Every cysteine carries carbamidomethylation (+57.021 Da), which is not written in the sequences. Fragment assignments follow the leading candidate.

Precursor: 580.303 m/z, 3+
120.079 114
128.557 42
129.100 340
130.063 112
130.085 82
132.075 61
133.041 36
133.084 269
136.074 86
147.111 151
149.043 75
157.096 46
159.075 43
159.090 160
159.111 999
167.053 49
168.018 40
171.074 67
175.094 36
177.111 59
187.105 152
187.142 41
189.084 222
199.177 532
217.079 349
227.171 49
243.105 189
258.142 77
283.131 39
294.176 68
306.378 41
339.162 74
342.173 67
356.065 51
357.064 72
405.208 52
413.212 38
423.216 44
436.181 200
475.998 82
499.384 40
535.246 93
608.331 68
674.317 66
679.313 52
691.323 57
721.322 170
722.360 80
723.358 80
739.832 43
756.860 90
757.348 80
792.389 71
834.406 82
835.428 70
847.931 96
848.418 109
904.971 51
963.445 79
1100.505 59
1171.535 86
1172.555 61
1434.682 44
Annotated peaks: 147.111 [y1 +K] | 436.181 [y3 +CE] | 535.246 [y4 +V] | 721.322 [y5 +W] | 834.406 [y6 +I] | 963.445 [y7 +E] | 1100.505 [y8 +H] | 1171.535 [y9 +A] | 756.860 [y12++ +NQV] | 227.171 [b2 +LI] | 129.100 [y1-H2O] | 130.085 [y1-NH3] | 258.142 [y2-H2O] | 691.323 [y11-NH3++] | 723.358 [b12-H2O++] | 199.177 [a2] | 342.173 [int(NQV)] | 133.041 [imm(C(cam))] | 159.090 [imm(W)]
Matches: {"LINQVAHEIWVCEK": "99%"}
Modified residues: only the fixed ones
Explained intensity: 35%
Residues whose order the peaks leave open: N3-V5, C12-E13

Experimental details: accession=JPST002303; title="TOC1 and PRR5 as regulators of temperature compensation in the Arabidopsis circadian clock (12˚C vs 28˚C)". Biological source: Arabidopsis thaliana. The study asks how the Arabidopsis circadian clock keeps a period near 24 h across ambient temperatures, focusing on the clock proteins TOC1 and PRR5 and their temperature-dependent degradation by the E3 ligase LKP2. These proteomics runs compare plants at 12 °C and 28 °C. Cleaved with trypsin. The spectra come from Orbitrap Exploris 480, and fragmentation was by HCD.